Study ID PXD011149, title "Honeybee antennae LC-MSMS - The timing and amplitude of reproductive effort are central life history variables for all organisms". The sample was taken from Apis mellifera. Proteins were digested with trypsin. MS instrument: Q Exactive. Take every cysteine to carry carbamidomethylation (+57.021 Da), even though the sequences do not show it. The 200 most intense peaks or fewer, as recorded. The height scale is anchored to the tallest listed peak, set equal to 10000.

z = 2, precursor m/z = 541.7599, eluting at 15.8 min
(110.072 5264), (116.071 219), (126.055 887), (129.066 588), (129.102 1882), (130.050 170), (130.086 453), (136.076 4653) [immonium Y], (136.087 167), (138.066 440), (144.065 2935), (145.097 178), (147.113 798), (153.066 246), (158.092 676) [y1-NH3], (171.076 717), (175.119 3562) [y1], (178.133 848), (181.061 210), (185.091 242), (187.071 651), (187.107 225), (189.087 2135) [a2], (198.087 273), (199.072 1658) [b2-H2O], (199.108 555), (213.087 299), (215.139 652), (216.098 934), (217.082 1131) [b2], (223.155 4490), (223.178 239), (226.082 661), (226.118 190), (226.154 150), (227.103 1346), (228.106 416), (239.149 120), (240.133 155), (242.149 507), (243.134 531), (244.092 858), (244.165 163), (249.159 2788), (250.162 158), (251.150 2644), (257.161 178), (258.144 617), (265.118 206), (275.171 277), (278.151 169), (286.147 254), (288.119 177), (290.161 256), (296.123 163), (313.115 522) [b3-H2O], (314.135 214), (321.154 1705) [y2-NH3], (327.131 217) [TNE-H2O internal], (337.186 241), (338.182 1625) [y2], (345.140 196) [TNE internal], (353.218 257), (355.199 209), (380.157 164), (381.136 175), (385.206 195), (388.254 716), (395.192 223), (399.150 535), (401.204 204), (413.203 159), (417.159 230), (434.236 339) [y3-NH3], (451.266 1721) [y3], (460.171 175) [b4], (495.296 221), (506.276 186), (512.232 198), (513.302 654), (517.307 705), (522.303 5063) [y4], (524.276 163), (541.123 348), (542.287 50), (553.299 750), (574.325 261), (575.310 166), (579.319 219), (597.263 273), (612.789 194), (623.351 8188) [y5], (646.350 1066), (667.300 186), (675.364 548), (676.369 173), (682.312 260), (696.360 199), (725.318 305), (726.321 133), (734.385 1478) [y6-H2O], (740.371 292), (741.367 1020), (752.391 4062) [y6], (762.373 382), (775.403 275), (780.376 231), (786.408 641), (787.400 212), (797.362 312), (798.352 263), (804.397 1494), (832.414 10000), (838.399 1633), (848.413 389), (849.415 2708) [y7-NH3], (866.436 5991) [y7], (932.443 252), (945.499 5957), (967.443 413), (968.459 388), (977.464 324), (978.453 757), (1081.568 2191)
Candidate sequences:
* DTNETALYR | confident, 99%
Formula: C45H71N13O18; Protein: Trifunctional enzyme subunit alpha, mitochondrial (410325, A0A7M7R7K7); Taxon: Apis mellifera; Measured neutral mass: 1081.505 Da; Order taken from the database: D1-T2
Further peaks fit a co-eluting peptide: HLGEETLQR [z=2] - 251.15 = b2; 517.31 = y4; 646.35 = y5; 667.30 = b6; 832.41 = y7; 945.50 = y8